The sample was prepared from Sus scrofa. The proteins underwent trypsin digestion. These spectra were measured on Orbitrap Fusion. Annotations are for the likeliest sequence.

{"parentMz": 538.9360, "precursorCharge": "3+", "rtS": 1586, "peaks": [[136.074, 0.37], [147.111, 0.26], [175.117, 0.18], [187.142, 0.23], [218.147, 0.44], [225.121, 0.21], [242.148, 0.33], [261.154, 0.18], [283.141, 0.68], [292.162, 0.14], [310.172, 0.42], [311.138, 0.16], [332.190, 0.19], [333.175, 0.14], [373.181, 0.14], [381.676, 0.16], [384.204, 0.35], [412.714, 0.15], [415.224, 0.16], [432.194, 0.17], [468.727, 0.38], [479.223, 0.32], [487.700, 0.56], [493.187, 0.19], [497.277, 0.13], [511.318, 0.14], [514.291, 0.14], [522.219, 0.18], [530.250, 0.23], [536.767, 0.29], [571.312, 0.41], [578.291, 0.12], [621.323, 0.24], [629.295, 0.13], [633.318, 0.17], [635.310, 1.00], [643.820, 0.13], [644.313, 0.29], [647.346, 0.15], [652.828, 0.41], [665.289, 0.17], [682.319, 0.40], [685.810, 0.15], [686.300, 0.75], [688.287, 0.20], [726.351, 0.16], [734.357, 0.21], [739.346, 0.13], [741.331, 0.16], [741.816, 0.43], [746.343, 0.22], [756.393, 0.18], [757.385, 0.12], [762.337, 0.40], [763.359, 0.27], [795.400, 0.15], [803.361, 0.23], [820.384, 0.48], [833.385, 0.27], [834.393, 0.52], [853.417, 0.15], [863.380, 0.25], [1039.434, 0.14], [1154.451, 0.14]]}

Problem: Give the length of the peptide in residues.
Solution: A total of 14 residues.

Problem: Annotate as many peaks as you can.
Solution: y1 at 147.11 | y2 at 261.15 | y3 at 332.19 | y4 at 479.22 | y5 at 578.29 | y6 at 635.31 | y7 at 763.36 | y8 at 820.38 | y12++ at 652.83 | y13++ at 734.36 | b2 at 311.14 | b5 at 682.32 | b6 at 795.40 | y4-CH4SO at 415.22 | y5-CH4SO at 514.29 | y6-CH4SO at 571.31 | y7-NH3 at 746.34 | y8-CH4SO at 756.39 | y8-NH3 at 803.36 | y12-H2O++ at 643.82 | y12-NH3++ at 644.31 | b5-NH3 at 665.29 | a2 at 283.14 | imm Y at 136.07

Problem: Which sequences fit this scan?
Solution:
#1 FYKENLGQGVM(ox)ANK - 99%